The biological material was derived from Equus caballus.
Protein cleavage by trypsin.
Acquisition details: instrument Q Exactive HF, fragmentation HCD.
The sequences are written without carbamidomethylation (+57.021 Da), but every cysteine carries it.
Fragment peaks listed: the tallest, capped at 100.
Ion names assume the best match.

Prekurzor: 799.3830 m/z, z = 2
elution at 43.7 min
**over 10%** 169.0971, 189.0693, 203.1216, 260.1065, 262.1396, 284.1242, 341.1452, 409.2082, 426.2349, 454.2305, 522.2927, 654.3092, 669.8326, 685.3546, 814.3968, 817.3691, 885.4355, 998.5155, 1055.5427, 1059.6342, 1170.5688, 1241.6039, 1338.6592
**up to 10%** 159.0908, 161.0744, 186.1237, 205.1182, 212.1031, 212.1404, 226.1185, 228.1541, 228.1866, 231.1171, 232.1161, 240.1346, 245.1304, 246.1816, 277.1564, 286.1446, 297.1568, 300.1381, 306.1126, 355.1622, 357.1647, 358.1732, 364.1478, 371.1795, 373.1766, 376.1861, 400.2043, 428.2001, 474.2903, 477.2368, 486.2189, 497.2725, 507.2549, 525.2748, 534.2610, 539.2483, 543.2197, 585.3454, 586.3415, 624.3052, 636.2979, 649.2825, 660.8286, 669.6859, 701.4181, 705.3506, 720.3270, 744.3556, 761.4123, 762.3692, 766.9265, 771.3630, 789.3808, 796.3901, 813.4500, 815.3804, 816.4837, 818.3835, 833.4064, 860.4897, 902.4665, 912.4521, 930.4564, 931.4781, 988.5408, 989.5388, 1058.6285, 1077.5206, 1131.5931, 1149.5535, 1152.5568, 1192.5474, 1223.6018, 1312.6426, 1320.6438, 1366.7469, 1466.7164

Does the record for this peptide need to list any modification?
None to report.

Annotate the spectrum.
161.0744 (a(2)), 169.0971 (AP internal), 189.0693 (b(2)), 226.1185 (GAP internal), 240.1346 (APA internal), 260.1065 (b(3)), 262.1396 (y(2)), 277.1564 (YL internal), 284.1242 (PAD internal), 297.1568 (GAPA internal), 341.1452 (PADG internal), 355.1622 (APAD internal), 364.1478 (AEY internal), 376.1861 (LFD internal), 400.2043 (a(5)), 409.2082 (y(3)), 428.2001 (b(5)), 454.2305 (PADGL internal), 477.2368 (LAEY internal), 522.2927 (y(4)), 539.2483 (YLFD internal), 543.2197 (b(6)), 660.8286 (y(12)-H2O^2+), 669.8326 (y(12)^2+), 685.3546 (y(5)), 705.3506 (y(13)^2+), 796.3901 (y(6)-H2O), 814.3968 (y(6)), 885.4355 (y(7)), 998.5155 (y(8)), 1055.5427 (y(9)), 1152.5568 (y(10)-H2O), 1170.5688 (y(10)), 1223.6018 (y(11)-H2O), 1241.6039 (y(11)), 1320.6438 (y(12)-H2O), 1338.6592 (y(12)), 1466.7164 (y(14))

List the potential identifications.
{"MGAPADGLAEYLFDK": "99%"}

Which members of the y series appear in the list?
y2, y3, y4, y5, y6, y7, y8, y9, y10, y11, y12, y13 and y14.